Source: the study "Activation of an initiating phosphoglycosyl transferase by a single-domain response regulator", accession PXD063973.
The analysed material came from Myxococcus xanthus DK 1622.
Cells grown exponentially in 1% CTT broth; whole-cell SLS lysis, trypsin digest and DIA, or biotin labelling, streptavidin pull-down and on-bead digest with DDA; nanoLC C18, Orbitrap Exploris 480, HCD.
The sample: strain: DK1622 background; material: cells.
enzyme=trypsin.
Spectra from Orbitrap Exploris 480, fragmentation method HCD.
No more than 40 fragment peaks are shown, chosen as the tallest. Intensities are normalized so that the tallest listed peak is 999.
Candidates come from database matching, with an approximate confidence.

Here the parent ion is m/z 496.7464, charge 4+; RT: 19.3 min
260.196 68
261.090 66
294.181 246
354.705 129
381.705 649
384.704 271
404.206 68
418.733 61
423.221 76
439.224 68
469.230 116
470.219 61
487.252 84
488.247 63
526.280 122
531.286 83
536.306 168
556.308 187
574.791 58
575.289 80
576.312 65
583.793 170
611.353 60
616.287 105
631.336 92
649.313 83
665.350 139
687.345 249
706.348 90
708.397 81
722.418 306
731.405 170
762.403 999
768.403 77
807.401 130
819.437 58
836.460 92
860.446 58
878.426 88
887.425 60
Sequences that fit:
1. VKAGEAMMDGSANPHDILK (confidence 90%)
Molecular formula: C83H138N24O28S2 | Calculated mass: 1982.9554 Da | Mass error: +0.6 ppm | Intensity explained: 27% | Bonds covered: 7 of 18 | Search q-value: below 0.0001 | Protein: DNA-directed RNA polymerase subunit beta' (rpoC, Q1D7U2) | Residues: 1195-1213 | Precursor neutral mass: 1982.956 Da | Order taken from the database: V1-A6, G10-A12, P14-I17, L18-K19
Annotated peaks: y2 = 260.196 | y7²⁺ = 418.733 | y10²⁺ = 526.280 | b6 = 556.308 | y11-H2O²⁺ = 574.791 | y11-H2O²⁺ iso1 = 575.289 | internal PHDIL = 576.312 | y11²⁺ = 583.793 | y12²⁺ = 649.313 | b7 = 687.345 | y6 = 722.418 | y7-NH3 = 819.437 | y7 = 836.460
Probably mixed in: NDPELEFK, 2+, precursor 496.24. Ions: y2 = 294.181 | y3 = 423.221 | y4 = 536.306 | y5 = 665.350 | y6 = 762.403